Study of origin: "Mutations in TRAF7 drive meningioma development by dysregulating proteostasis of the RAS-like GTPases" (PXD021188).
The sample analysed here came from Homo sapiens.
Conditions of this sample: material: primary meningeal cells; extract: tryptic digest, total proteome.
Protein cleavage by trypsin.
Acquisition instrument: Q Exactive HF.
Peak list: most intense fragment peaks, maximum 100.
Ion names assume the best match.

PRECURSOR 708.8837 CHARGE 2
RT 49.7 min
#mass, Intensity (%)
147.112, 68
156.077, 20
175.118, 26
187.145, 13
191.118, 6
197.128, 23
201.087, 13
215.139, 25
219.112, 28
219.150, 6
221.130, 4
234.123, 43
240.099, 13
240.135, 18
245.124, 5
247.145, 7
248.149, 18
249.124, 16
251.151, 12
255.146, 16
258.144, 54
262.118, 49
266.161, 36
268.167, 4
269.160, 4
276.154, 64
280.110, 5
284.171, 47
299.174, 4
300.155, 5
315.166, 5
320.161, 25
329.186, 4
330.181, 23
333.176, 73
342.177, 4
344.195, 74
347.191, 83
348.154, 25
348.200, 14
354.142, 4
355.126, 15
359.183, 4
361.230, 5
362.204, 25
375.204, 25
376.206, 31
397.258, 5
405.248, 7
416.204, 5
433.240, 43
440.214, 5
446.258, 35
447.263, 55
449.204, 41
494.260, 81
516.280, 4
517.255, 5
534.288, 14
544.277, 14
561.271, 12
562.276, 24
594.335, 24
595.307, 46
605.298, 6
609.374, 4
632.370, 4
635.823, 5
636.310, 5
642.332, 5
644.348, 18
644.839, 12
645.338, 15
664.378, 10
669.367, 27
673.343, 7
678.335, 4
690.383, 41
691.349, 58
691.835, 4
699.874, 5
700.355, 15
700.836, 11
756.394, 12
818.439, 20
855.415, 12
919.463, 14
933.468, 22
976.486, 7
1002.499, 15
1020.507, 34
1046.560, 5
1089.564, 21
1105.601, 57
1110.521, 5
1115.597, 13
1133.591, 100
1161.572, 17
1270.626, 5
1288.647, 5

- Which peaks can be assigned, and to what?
  y_1 = 147.112 | y_2 = 284.171 | y_3 = 397.258 | b_6 = 669.367 | b_7 = 756.394 | b_8 = 919.463 | b_9 = 1020.507 | b_10 = 1133.591 | b_11(2+) = 635.823 | y_2-18 = 266.161 | b_9-18 = 1002.499 | a_10 = 1105.601 | precursor-18(2+) = 699.874

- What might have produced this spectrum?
  VALRNDSYTLHK
Probability: 99%